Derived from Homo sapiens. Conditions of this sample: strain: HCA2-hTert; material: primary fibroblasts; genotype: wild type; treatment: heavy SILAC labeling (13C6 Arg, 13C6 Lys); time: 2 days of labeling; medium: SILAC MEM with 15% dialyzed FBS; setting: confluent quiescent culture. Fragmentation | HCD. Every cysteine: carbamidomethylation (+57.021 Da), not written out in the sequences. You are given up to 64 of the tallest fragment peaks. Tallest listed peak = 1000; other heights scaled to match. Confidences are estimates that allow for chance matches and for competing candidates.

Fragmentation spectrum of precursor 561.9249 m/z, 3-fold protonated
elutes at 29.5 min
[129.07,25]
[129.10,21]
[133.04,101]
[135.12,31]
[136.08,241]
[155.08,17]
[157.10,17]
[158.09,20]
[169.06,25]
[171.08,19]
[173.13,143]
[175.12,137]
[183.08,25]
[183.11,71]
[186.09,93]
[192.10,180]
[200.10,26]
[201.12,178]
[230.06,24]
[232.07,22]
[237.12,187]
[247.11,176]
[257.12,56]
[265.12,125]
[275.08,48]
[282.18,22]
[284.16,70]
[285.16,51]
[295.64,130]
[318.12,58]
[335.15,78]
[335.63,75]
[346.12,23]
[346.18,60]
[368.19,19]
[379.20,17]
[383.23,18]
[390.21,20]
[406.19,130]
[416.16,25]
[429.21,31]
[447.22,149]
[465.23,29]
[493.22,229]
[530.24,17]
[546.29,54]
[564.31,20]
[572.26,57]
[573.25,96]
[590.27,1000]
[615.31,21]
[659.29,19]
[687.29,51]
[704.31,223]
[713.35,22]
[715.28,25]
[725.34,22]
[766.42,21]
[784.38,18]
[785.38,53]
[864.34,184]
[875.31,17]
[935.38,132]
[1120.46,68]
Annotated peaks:
  129.10 internal VG-CO
  133.04 immonium C(cam)
  136.08 immonium Y
  157.10 internal VG
  158.09 y1-NH3+
  173.13 internal TV-CO
  175.12 y1+
  183.11 internal TV-H2O
  186.09 internal GQ
  200.10 internal QA
  201.12 internal TV
  232.07 internal AC
  237.12 a2+
  247.11 b2-H2O+
  257.12 internal GQA
  265.12 b2+
  275.08 internal CN
  285.16 internal VGQ
  295.64 y5++
  318.12 y2-NH3+
  335.15 y2+
  346.18 b3-H2O+
  406.19 y3+
  447.22 b4-H2O+
  465.23 b4+
  493.22 y4+
  546.29 b5-H2O+
  564.31 b5+
  572.26 y5-H2O+
  573.25 y5-NH3+
  590.27 y5+
  687.29 y6-NH3+
  704.31 y6+
  864.34 y7+
  935.38 y8+
  1120.46 y10+
Leading candidate: YTVTVGQACNPSACR
Certainty: 0.99
Close rivals: none
Modified residues: only the fixed ones | Calculated monoisotopic mass: 1682.7505 Da | Bonds covered: 11 of 14 | Protein match: Filamin-A (FLNA, P21333) | Protein's organism: Homo sapiens